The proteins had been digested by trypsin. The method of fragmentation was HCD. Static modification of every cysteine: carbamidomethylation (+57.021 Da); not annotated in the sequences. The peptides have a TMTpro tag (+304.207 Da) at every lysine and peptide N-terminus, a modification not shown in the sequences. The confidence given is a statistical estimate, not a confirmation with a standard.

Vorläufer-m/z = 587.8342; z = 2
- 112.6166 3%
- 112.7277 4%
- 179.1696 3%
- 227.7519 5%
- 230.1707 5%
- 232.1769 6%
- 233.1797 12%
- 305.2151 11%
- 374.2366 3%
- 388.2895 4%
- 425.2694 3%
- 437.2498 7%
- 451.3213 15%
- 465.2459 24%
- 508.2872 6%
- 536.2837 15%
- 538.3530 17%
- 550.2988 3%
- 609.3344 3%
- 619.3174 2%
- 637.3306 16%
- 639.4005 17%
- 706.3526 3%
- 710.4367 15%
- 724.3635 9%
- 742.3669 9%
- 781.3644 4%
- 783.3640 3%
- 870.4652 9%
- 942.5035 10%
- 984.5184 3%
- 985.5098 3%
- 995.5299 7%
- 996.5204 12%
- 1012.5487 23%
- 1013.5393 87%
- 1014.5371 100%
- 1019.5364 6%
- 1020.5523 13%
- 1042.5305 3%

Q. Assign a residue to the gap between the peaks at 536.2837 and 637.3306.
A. The gap equals 101.0469 and corresponds to threonine (T), which has a residue mass of 101.0477.

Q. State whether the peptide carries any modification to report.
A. No, nothing to report.

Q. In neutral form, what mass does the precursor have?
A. Multiplying (m/z − 1.00728) by 2 gives a neutral mass of 1173.654 Da.

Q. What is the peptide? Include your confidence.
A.
1. CATLLHR, very likely

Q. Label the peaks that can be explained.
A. whole tag at 305.22; y3 at 425.27; a1 at 437.25; b1 at 465.25; a2 at 508.29; b2 at 536.28; y4 at 538.35; a3 at 609.33; b3-H2O at 619.32; b3 at 637.33; y5 at 639.40; y6 at 710.44

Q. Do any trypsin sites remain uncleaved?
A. There are none.

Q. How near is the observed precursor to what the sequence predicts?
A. The mass error is -6.3 ppm, as the calculated m/z is 587.8379.